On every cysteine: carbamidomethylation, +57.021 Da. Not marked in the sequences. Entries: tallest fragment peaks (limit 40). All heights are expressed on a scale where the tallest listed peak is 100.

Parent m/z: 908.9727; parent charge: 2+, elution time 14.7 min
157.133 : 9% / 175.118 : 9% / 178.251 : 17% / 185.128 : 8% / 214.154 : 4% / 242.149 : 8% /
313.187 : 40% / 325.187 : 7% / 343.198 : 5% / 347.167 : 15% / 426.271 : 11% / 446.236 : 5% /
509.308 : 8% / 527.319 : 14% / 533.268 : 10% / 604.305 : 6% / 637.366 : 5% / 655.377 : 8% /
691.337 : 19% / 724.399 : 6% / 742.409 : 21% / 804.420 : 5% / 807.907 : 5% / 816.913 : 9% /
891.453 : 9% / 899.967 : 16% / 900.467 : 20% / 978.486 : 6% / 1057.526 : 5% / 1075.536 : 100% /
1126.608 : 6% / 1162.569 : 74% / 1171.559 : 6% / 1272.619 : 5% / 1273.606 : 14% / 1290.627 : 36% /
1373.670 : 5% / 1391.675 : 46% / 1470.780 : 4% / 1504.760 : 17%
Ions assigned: [(175.118, "y1 +R"), (347.167, "y3 +GD"), (446.236, "y4 +V"), (533.268, "y5 +S"), (604.305, "y6 +A"), (691.337, "y7 +S"), (804.420, "y8 +L"), (891.453, "y9 +S"), (978.486, "y10 +S"), (1075.536, "y11 +P"), (1162.569, "y12 +S"), (1290.627, "y13 +Q"), (1391.675, "y14 +T"), (1504.760, "y15 +L"), (816.913, "y16^2 +Q"), (185.128, "b2 +AI"), (313.187, "b3 +Q"), (426.271, "b4 +L"), (527.319, "b5 +T"), (655.377, "b6 +Q"), (742.409, "b7 +S"), (1126.608, "b11"), (1470.780, "b15"), (1057.526, "y11-H2O"), (1272.619, "y13-H2O"), (1273.606, "y13-NH3"), (1373.670, "y14-H2O"), (807.907, "y16-H2O^2"), (509.308, "b5-H2O"), (637.366, "b6-H2O"), (724.399, "b7-H2O"), (157.133, "a2"), (899.967, "prec-H2O^2"), (900.467, "prec-NH3^2"), (214.154, "int. IQ-CO"), (242.149, "int. IQ"), (325.187, "int. QLT-H2O"), (343.198, "int. QLT")]
ID: AIQLTQSPSSLSASVGDR
How sure: almost certain, 99%
Close rivals: none
Mods: none | Precursor mass error: -1.0 ppm | Explained intensity: 96% | Cleavages seen: 15 of 17 | Source protein: Immunoglobulin kappa variable 1D-13 (IGKV1D-13, A0A0B4J2D9) | Location: 23-40 | Protein's organism: Homo sapiens | Precursor neutral mass: 1815.931 Da | Specificity: one end was not made by the enzyme | Stretches of unproven order: A1-I2, G16-D17

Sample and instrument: The sample derives from Homo sapiens. Experimental condition: run type: pooled QC. Peptides were generated by digestion with trypsin. Fragmentation: HCD; instrument: Orbitrap Fusion Lumos.